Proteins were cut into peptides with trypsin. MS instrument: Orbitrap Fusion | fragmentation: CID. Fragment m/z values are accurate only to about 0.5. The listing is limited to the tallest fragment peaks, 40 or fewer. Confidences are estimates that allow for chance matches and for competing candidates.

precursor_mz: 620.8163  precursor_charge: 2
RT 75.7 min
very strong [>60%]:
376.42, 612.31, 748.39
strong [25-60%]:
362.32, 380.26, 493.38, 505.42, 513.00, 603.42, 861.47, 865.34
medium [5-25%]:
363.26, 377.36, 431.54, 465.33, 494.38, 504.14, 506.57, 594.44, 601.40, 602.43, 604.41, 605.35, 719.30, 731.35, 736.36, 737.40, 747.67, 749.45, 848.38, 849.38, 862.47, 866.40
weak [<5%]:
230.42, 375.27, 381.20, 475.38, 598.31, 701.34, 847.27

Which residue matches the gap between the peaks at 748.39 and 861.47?
Gap: 113.08 | Match: leucine or isoleucine (L/I) | Residue mass: 113.08

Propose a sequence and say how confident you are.
1. DTYLENEK[TMT6plex], probability 99%

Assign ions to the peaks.
y1+ 376.42, y4+ 748.39, y6++ 513.00, y2+ 505.42, b4+ 493.38, y5+ 861.47, b3+ 380.26, b3-H2O+ 362.32, b7+ 865.34, b7-NH3+ 848.38, y3-NH3+ 602.43, y1+ M+1 377.36, y4+ M+1 749.45, b6+ 736.36, y5+ M+1 862.47, b7+ M+1 866.40, y5++ 431.54, b6-NH3+ 719.30, a5+ 594.44, b4+ M+1 494.38, y2+ M+1 506.57, y3-H2O+ 601.40, b7-NH3+ M+1 849.38, y4-NH3+ 731.35, a4+ 465.33, b6+ M+1 737.40, b3-H2O+ M+1 363.26, b7-H2O+ 847.27, b4-H2O+ 475.38, b3+ M+1 381.20

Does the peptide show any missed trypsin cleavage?
It has none.

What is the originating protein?
Dolichyl-diphosphooligosaccharide--protein glycosyltransferase subunit 1 (Rpn1, Q91YQ5), residues 581 to 588.

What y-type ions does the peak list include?
y1, y2, y4, y5 and y6.

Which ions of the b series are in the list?
b3, b4, b6 and b7.